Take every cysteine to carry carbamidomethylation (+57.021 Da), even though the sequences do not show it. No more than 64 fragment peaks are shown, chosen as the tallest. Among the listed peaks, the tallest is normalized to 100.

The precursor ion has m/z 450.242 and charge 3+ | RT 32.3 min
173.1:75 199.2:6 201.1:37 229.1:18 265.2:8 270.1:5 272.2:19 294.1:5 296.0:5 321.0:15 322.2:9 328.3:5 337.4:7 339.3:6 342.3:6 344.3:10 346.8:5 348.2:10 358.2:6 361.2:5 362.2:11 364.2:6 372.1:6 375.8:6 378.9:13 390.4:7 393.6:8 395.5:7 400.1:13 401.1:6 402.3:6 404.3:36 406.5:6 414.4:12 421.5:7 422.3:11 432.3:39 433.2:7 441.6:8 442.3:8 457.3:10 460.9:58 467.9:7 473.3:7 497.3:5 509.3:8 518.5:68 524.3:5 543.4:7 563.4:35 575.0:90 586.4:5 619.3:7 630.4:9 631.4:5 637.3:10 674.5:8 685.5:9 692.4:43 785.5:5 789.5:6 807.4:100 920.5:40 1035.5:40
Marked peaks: 807.4 is y6; 575.0 is y9^2; 173.1 is a2; 518.5 is y8^2; 460.9 is y7^2; 692.4 is y5; 1035.5 is y8; 920.5 is y7; 201.1 is b2; 404.3 is y6^2; 563.4 is y4; 272.2 is y2; 393.6 is b7^2; 509.3 is y8-H2O^2; 346.8 is y5^2
Match: SLLDIDEYKPR, high, 99%
Modified residues: none; Chemical formula: C60H97N15O20; Calculated mass: 1347.7034 Da; Intensity explained: 62%; Bond coverage: 7 of 10; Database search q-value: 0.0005; Order not fixed by the main ion series: S1-L2, Y8-K9, P10-R11

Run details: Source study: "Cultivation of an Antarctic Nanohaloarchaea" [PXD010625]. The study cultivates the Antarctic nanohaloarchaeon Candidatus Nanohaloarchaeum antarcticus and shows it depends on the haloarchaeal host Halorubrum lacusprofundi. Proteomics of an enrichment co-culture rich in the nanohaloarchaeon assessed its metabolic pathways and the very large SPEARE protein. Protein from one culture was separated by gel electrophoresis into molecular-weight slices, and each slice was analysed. Sample conditions: run type: fraction series; organism: Candidatus Nanohaloarchaeum antarcticus with Halorubrum lacusprofundi (enrichment co-culture); material: cells (whole cell protein extract); extract: SDS-PAGE gel slice, in-gel trypsin digest; fraction: gel slice 175-315 kDa. Cleaved with trypsin. Analysis was carried out on Orbitrap Fusion Lumos. Fragment masses are of low resolution, good to about 0.5 m/z.